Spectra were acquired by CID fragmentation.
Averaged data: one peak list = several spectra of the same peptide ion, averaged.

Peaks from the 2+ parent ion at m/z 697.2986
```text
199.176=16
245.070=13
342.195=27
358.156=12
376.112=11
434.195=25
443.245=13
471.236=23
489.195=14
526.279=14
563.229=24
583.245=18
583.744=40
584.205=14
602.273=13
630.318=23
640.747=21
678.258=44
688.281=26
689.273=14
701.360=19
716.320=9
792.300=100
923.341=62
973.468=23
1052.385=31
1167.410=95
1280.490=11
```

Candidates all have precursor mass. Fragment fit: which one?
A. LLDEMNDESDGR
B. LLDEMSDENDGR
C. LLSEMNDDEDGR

Option A: LLDEMNDESDGR. Series b and y, matched ions: 14 for A, 10 for B and 5 for C.

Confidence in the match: 0.99
Peak labels: 434.195: y4 | 563.229: y5 | 678.258: y6 | 792.300: y7 | 923.341: y8 | 1052.385: y9 | 1167.410: y10 | 584.205: y10^2 | 1280.490: y11 | 640.747: y11^2 | 342.195: b3 | 471.236: b4 | 602.273: b5 | 716.320: b6 | 199.176: a2 | 443.245: a4 | 688.281: parent-H2O^2 | 245.070: int DE | 358.156: int LDE | 376.112: int DEM | 489.195: int LDEM